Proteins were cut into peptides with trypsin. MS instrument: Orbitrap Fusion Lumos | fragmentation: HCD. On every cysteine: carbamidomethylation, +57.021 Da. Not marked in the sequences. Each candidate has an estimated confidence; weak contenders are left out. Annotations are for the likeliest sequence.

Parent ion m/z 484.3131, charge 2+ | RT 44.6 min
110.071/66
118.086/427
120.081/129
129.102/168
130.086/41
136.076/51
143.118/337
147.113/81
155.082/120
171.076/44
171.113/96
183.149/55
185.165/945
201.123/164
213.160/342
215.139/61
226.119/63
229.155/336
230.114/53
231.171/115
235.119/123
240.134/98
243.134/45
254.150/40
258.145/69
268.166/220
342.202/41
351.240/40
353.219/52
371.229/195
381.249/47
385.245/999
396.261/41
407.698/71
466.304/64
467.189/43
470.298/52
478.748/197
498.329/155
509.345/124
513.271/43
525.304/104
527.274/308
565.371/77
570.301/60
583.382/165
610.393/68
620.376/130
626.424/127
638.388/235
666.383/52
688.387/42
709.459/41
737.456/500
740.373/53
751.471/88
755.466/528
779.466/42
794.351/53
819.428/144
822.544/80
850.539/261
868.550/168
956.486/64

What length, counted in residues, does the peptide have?
9 residues in total.

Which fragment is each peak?
118.086 is y1 +V, 231.171 is y2 +L, 385.245 is y4 +PG, 498.329 is y5 +L, 626.424 is y6 +K, 755.466 is y7 +E, 868.550 is y8 +L, 213.160 is b2 +VL, 342.202 is b3 +E, 470.298 is b4 +K, 583.382 is b5 +L, 737.456 is b7 +PG, 850.539 is b8 +L, 565.371 is b5-18, 185.165 is a2, 709.459 is a7, 822.544 is a8, 143.118 is int(GL-28), 155.082 is int(PG), 171.113 is int(GL), 215.139 is int(LE-28), 240.134 is int(EK-18), 243.134 is int(LE), 258.145 is int(EK), 268.166 is int(LPG), 353.219 is int(LEK-18), 371.229 is int(LEK), 381.249 is int(LPGL), 396.261 is int(KLPG)

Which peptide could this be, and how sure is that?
{"VLEKLPGLV": "confident"}

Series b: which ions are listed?
b2, b3, b4, b5, b7 and b8.

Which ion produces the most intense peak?
The m/z 385.245 peak is y4, meaning the last 4 residues (PGLV), charge 1+.